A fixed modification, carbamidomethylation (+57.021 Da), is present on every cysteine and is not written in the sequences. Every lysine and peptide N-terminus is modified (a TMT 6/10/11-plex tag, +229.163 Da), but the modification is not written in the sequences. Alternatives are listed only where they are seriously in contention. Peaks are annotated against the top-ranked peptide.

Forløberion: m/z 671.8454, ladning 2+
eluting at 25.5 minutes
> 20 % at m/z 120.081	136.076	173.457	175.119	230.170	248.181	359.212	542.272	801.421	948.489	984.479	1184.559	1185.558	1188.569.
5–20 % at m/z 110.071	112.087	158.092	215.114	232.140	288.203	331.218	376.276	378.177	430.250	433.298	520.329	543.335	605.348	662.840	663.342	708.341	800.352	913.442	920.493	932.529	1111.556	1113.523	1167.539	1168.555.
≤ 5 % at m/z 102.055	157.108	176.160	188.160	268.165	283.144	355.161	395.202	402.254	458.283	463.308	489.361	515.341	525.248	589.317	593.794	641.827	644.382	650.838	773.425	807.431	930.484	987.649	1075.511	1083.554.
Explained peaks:
175.12: y1
232.14: y2
395.20: y3
542.27: y4
800.35: y6
913.44: y7
984.48: y8
359.21: b1
430.25: b2
543.34: b3
801.42: b5
948.49: b6
1111.56: b7
157.11: y1-H2O
158.09: y1-NH3
215.11: y2-NH3
378.18: y3-NH3
525.25: y4-NH3
930.48: b6-H2O
331.22: a1
402.25: a2
515.34: a3
773.43: a5
920.49: a6
1083.55: a7
662.84: prec-H2O 2+
102.06: immonium E
112.09: immonium R-NH3
120.08: immonium F
136.08: immonium Y
230.17: whole tag
663.34: prec-H2O 2+ 13C
Best candidate: EALEEFYGR
Posterior probability: 99%
Mods: only the fixed ones
Molecular formula: C58[13C]4H92N13[15N]O19
Calculated monoisotopic mass: 1341.6768 Da
Bonds covered: 7 of 8
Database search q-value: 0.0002
Protein: Diphthine methyl ester synthase (DPH5, Q9H2P9)
Residues: 43-51
Measured neutral mass: 1341.676 Da
Stretches of unproven order: none

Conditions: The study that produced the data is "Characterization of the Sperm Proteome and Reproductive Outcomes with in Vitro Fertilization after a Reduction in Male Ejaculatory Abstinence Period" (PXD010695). Taxonomy: Homo sapiens. Conditions of this sample: material: sperm from semen; clinical group: normal. Protease: trypsin. The fragmentation method was HCD, and the measurements were made on Orbitrap Fusion.